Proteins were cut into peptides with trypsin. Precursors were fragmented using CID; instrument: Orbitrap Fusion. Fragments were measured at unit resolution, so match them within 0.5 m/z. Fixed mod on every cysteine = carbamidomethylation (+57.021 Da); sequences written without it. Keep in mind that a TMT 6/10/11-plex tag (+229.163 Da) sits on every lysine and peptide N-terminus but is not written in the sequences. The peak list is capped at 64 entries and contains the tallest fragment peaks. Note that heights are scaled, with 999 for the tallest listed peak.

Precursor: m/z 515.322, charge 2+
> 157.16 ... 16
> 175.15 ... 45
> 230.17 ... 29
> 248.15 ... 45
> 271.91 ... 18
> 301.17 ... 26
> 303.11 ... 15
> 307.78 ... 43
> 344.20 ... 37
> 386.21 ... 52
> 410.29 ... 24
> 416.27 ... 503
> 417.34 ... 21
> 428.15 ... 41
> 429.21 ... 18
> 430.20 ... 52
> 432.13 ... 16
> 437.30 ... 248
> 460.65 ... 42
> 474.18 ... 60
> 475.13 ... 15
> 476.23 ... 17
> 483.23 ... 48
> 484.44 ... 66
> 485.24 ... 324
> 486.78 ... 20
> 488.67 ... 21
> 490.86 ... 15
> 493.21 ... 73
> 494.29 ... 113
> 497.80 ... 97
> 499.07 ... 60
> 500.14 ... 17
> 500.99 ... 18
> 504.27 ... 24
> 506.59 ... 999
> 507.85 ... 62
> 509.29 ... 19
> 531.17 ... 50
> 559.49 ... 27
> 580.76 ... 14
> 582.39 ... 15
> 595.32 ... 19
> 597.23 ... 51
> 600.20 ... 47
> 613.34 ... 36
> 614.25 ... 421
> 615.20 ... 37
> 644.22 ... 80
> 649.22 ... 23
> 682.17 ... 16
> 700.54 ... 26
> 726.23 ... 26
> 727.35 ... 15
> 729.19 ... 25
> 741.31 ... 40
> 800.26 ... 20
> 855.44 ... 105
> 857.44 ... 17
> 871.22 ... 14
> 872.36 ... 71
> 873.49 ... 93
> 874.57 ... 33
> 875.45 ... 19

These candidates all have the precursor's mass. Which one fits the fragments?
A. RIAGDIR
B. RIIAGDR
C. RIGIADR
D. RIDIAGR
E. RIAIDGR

D

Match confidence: good, 90%
Peak annotations:
- y1, 175.15
- b1, 386.21
- y4, 416.27
- y4 13C, 417.34
- prec-18^2, 506.59
- y5, 531.17
- b3-17, 597.23
- b3, 614.25
- b3 13C, 615.20
- y6, 644.22
- b6, 855.44